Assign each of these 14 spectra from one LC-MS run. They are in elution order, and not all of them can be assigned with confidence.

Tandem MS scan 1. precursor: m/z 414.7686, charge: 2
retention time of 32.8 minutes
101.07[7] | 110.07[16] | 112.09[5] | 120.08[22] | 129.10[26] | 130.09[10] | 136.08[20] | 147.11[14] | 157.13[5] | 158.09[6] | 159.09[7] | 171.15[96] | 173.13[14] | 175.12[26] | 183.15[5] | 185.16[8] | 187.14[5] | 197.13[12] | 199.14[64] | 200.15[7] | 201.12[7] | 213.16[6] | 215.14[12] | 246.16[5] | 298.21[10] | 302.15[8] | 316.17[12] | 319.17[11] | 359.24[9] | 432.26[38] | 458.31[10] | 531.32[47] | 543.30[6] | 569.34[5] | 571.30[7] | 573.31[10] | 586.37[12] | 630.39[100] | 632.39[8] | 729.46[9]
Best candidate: VVVVLSGR
Certainty: very high
Calculated mass: 827.5229 Da
Share of listed intensity explained: 65%
Bond coverage: 6 of 7
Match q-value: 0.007
Stretches of unproven order: S6-G7
Fragment matches:
175.12,y_1
319.17,y_3
432.26,y_4
531.32,y_5
630.39,y_6
729.46,y_7
199.14,b_2
298.21,b_3
158.09,y_1-17
302.15,y_3-17
171.15,a_2
173.13,internal LS-28
185.16,internal VL-28
201.12,internal LS
213.16,internal VL
112.09,imm R-17
200.15,b_2 isotope

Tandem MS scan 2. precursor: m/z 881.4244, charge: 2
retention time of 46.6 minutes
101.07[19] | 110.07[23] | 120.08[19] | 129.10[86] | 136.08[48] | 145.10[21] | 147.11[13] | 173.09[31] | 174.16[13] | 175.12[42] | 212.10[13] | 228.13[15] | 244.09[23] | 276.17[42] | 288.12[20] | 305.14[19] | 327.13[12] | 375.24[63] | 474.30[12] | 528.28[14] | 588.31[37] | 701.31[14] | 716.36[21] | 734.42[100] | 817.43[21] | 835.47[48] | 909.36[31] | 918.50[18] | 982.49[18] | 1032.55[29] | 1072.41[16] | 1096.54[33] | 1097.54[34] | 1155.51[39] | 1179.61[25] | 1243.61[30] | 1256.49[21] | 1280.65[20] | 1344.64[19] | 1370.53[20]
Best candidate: TADQTFNM[+15.9949]TPYVVTR via the M+2 peak
Certainty: very high
Calculated mass: 1758.8247 Da
Share of listed intensity explained: 53%
Bond coverage: 10 of 14
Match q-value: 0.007
Stretches of unproven order: T1-A2, Q4-T5, N7-M8, P10-Y11
Fragment matches:
175.12,y_1
276.17,y_2
375.24,y_3
474.30,y_4
734.42,y_6
835.47,y_7
1096.54,y_9
1243.61,y_10
173.09,b_2
288.12,b_3
1032.55,y_9-64
1179.61,y_10-64
145.10,a_2
244.09,internal DQ
101.07,imm Q
120.08,imm F
136.08,imm Y

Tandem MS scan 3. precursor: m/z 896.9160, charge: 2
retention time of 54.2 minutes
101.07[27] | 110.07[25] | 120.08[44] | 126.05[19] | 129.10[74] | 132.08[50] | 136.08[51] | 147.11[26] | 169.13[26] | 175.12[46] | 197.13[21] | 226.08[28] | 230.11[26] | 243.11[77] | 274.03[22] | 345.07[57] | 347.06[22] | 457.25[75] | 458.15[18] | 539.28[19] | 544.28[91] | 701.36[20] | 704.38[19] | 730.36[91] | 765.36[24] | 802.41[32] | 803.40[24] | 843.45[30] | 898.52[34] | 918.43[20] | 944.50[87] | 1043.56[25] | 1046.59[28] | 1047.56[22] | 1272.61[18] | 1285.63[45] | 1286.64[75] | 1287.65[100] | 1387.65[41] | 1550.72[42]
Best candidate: unidentified

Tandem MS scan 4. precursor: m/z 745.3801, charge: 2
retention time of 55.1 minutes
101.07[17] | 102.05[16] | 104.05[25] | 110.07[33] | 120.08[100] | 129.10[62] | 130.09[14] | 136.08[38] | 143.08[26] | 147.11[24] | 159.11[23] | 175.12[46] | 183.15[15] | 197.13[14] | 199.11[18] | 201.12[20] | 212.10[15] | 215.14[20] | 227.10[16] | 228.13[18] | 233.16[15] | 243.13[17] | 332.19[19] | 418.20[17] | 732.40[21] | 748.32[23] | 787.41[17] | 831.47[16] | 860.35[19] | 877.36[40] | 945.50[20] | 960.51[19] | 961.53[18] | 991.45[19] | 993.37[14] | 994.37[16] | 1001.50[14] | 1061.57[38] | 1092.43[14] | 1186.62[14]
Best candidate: GGIIM[+15.9949]DVINADQAR via the M+1 peak
Certainty: low
Other possibilities: TVTGWGLLEEEAGK (very low)
Fragment matches under the best match:
175.12,y_1
787.41,y_7
1001.50,y_9
228.13,b_3
101.07,imm Q
104.05,imm M

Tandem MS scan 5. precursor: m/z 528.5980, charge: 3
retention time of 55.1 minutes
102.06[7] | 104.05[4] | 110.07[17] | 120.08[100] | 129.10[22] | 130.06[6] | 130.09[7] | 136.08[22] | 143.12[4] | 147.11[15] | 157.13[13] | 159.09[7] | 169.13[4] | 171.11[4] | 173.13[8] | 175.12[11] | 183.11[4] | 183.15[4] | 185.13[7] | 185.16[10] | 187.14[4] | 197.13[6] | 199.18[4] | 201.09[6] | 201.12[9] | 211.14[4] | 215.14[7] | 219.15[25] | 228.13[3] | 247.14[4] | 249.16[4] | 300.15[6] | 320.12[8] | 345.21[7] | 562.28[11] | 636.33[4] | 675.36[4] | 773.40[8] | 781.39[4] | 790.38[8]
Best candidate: FVDGFMIHSGFPTK via the M+1 peak
Certainty: high
Calculated mass: 1581.7650 Da
Share of listed intensity explained: 54%
Bond coverage: 5 of 13
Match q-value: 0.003
Stretches of unproven order: F1-V2, D3-I7, S9-F11, P12-T13
Fragment matches:
147.11,y_1
345.21,y_3
636.33,y_6
773.40,y_7
247.14,b_2
129.10,y_1-18
130.09,y_1-17
219.15,a_2
320.12,internal DGF
104.05,imm M
110.07,imm H
120.08,imm F

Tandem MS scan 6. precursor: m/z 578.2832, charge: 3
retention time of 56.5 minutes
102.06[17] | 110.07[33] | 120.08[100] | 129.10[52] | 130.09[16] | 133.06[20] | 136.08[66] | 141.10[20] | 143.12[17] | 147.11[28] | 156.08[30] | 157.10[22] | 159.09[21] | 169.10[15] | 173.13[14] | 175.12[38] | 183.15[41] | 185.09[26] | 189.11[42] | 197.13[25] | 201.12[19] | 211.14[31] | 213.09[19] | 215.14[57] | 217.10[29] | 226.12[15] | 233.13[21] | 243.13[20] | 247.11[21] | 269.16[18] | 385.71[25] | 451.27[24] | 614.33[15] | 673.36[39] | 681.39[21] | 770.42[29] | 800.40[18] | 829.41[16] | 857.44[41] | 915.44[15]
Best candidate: ELAPYDKDWYYIR via the M+1 peak
Certainty: high
Calculated mass: 1730.8304 Da
Share of listed intensity explained: 26%
Bond coverage: 6 of 12
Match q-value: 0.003
Stretches of unproven order: E1-L2, A3-K7, Y11-I12
Fragment matches:
175.12,y_1
451.27,y_3
614.33,y_4
800.40,y_5
915.44,y_6
243.13,b_2
102.06,a_1
215.14,a_2
136.08,imm Y
159.09,imm W

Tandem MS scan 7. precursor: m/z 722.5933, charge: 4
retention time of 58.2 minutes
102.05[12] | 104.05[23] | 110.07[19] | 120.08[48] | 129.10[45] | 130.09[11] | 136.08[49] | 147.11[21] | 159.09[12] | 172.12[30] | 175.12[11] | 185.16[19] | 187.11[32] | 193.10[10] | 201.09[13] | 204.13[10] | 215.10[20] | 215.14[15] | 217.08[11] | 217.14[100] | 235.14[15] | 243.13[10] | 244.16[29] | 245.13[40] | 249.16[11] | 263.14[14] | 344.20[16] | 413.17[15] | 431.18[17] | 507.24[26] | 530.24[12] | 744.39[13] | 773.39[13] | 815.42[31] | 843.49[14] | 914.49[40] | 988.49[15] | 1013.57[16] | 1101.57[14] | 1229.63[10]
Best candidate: MIAEVDKNNSGTIHYNEFLDM[+15.9949]MLGK via the M+1 peak
Certainty: very low
Other possibilities: MIAEVDKNNSGTIHYNEFLDMM[+15.9949]LGK via the M+1 peak (very low)
Fragment matches under the best match:
147.11,y_1
204.13,y_2
245.13,b_2
129.10,y_1-18
130.09,y_1-17
187.11,y_2-17
217.14,a_2
201.09,internal AE
215.10,internal VD
215.14,internal TI
102.05,imm E
104.05,imm M
110.07,imm H
120.08,imm F
136.08,imm Y

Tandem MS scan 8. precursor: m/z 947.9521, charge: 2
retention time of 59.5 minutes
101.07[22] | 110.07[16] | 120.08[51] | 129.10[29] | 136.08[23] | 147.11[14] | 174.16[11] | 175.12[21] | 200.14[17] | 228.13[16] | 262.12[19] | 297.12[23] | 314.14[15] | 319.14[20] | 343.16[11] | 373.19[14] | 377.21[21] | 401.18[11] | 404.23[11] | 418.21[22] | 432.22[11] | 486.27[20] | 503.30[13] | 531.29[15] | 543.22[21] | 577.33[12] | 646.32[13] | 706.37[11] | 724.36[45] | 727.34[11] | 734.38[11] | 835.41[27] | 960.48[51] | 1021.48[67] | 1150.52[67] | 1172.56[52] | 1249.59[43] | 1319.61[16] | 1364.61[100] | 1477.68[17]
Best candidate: REVTVMDWMTDLNER
Certainty: low
Fragment matches:
175.12,y_1
418.21,y_3
531.29,y_4
646.32,y_5
486.27,b_4
1249.59,b_10
1364.61,b_11
1477.68,b_12
401.18,y_3-17
343.16,internal DLN

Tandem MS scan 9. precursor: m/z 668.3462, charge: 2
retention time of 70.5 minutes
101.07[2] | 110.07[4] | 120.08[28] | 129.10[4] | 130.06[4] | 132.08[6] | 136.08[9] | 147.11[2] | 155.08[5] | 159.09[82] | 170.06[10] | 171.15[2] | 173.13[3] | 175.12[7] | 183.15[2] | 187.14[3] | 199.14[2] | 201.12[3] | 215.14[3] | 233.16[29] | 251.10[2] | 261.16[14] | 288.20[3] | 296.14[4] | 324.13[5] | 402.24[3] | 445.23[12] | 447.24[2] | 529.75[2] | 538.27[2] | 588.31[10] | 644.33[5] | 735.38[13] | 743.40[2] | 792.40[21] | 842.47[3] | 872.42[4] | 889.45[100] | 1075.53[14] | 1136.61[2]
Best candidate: unknown

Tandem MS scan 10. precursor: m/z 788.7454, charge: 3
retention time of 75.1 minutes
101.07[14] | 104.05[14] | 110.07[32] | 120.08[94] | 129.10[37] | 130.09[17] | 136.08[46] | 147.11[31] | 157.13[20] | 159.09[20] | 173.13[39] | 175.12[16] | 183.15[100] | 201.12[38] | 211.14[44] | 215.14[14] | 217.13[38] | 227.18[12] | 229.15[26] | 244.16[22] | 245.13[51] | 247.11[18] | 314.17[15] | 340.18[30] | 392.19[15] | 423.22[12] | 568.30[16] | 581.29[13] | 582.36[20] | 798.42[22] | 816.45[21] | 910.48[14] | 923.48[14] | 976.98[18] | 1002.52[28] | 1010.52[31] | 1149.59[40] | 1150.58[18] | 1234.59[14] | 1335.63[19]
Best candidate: LSPIEIDFLTSHSSAAISAFEK via the M+1 peak
Certainty: high
Calculated mass: 2362.2056 Da
Share of listed intensity explained: 43%
Bond coverage: 10 of 21
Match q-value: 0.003
Stretches of unproven order: L1-S2, P3-I4, E5-D7, F8-L9, S11-H12, S14-I17, S18-A19, F20-E21
Fragment matches:
147.11,y_1
423.22,y_3
581.29,y_5
923.48,y_9
1010.52,y_10
1234.59,y_12
1335.63,y_13
798.42,y_15^2
976.98,y_18^2
201.12,b_2
129.10,y_1-18
130.09,y_1-17
173.13,a_2
340.18,internal PIE
568.30,internal PIEID
110.07,imm H
120.08,imm F

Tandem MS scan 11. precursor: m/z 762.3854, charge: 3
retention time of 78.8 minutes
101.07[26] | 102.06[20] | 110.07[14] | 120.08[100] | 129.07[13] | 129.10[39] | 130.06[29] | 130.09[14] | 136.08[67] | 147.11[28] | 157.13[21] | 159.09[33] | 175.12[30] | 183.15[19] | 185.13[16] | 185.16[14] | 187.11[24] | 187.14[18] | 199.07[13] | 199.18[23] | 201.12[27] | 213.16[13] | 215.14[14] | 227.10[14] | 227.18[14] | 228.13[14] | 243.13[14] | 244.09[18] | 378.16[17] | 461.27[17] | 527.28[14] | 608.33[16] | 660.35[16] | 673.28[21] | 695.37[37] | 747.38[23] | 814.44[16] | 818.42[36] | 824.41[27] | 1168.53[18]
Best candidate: GAN[+0.9840]GIIIVYDVTDQESFTNVK via the M+1 peak
Certainty: high
Calculated mass: 2283.1271 Da
Share of listed intensity explained: 59%
Bond coverage: 9 of 20
Stretches of unproven order: G1-A2, G4-I6, I7-V11, T12-Q14, T18-V20
Fragment matches:
147.11,y_1
461.27,y_4
608.33,y_5
695.37,y_6
824.41,y_7
1168.53,y_10
129.07,b_2
244.09,b_3
527.28,b_6
129.10,y_1-18
130.09,y_1-17
101.07,a_2
185.16,internal IV-28
199.18,internal II-28
201.12,internal VT
213.16,internal IV
227.18,internal II
378.16,internal VYD
102.06,imm E
120.08,imm F
136.08,imm Y

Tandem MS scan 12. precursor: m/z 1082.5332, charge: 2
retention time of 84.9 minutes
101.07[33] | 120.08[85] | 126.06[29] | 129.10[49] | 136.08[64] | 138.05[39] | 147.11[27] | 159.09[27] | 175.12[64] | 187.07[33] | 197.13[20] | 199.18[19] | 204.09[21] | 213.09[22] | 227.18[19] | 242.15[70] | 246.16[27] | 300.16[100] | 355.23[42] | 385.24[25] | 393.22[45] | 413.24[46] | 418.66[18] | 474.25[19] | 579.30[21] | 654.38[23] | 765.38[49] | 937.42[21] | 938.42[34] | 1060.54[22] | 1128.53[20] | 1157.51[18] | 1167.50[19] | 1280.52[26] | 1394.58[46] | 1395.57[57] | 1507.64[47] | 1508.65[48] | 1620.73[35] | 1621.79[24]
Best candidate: GEILQIINNNDGDWWFAR via the M+3 peak
Certainty: very high
Calculated mass: 2160.0389 Da
Share of listed intensity explained: 65%
Bond coverage: 13 of 17
Stretches of unproven order: G1-E2, N9-D11, G12-D13
Fragment matches:
175.12,y_1
246.16,y_2
393.22,y_3
579.30,y_4
765.38,y_5
937.42,y_7
1280.52,y_10
1394.58,y_11
1620.73,y_13
187.07,b_2
300.16,b_3
413.24,b_4
654.38,b_6
385.24,a_4
199.18,internal IL-28
227.18,internal IL
242.15,internal LQ
355.23,internal ILQ
101.07,imm Q
120.08,imm F
159.09,imm W
938.42,y_7 isotope
1395.57,y_11 isotope

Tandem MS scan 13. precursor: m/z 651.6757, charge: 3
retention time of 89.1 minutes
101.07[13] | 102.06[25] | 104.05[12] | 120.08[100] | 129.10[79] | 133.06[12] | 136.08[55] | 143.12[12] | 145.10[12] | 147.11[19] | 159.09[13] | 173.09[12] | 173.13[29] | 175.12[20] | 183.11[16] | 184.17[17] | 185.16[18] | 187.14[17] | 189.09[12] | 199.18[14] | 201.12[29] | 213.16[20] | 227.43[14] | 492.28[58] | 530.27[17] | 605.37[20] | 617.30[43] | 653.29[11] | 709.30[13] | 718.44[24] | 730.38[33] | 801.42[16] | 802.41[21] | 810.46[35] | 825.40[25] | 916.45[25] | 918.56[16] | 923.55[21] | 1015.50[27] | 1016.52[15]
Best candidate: TGENPVQVLVDAISNSGPR
Certainty: high
Calculated mass: 1951.9963 Da
Share of listed intensity explained: 26%
Bond coverage: 8 of 18
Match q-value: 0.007
Specificity: one end was not made by the enzyme
Stretches of unproven order: T1-V8, N15-P18
Fragment matches:
175.12,y_1
530.27,y_5
617.30,y_6
730.38,y_7
801.42,y_8
916.45,y_9
1015.50,y_10
825.40,b_8
709.30,b_7-17
101.07,imm Q
102.06,imm E

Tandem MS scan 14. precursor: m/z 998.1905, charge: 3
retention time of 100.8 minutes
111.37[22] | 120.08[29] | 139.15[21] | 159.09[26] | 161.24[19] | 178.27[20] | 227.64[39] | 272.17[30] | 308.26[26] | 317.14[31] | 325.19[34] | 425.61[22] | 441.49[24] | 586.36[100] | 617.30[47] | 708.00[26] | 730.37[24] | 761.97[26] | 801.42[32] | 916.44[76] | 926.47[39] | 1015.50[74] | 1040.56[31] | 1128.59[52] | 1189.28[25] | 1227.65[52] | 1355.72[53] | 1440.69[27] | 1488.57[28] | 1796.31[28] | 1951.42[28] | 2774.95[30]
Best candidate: HSFEVVNLLTGENPVQVLVDAISNSGPR via the M+1 peak
Certainty: high
Calculated mass: 2990.5461 Da
Share of listed intensity explained: 50%
Bond coverage: 11 of 27
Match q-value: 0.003
Stretches of unproven order: H1-L8, L9-N13, P14-V15, S23-G26, P27-R28
Fragment matches:
272.17,y_2
617.30,y_6
730.37,y_7
801.42,y_8
916.44,y_9
1015.50,y_10
1128.59,y_11
1227.65,y_12
1355.72,y_13
926.47,b_8
1440.69,b_13
325.19,internal PVQ
120.08,imm F

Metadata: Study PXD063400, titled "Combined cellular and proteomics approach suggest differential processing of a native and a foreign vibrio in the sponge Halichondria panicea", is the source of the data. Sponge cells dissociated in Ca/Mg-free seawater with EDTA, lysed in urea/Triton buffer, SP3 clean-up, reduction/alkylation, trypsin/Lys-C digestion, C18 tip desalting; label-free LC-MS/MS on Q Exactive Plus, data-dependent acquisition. Sample details: organism: Halichondria panicea; material: dissociated sponge cells. Proteolytic enzyme: trypsin. Peptides were fragmented with HCD and the spectra were recorded on Q Exactive Plus.